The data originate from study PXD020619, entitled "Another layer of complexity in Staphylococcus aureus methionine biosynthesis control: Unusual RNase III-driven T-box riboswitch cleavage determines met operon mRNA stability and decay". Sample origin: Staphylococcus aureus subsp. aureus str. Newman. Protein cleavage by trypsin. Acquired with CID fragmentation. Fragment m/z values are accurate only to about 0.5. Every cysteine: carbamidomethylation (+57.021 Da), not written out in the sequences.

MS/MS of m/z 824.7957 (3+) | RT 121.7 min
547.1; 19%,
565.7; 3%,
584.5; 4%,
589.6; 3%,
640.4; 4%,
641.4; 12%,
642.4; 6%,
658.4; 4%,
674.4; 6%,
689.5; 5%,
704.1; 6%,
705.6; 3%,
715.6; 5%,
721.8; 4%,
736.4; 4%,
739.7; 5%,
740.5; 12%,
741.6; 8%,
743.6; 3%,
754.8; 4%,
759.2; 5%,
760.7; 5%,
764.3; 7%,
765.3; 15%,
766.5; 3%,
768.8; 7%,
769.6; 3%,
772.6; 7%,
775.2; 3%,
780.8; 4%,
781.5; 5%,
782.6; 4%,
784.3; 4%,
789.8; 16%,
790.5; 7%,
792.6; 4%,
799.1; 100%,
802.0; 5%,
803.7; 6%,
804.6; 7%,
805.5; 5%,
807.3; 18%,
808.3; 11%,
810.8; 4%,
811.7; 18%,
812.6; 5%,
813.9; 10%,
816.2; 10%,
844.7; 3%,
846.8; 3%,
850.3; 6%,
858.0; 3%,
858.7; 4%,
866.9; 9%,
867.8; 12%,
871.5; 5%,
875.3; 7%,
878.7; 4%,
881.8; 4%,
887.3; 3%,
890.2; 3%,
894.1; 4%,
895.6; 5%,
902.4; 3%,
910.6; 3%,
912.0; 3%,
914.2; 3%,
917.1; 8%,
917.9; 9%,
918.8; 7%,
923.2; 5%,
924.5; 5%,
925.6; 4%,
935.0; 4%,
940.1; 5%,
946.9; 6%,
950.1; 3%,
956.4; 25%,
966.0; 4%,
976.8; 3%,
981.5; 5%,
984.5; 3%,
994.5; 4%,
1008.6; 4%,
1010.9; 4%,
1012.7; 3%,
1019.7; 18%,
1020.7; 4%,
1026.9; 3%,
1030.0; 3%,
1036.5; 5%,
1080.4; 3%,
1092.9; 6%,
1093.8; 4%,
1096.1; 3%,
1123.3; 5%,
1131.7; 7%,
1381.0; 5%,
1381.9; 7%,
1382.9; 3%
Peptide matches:
1) IILIGEHAVTFGEPAIAVPFNAGK[+8.0142] - tentative
Observed mass: 2471.365 Da
Assigned peaks: 641.4 y6, 740.5 y7, 811.7 y8, 547.1 y11^2, 813.9 y16^2, 917.9 y18^2, 866.9 b17^2, 956.4 b19-H2O^2, 1019.7 a10, 642.4 y6 iso1, 812.6 y8 iso1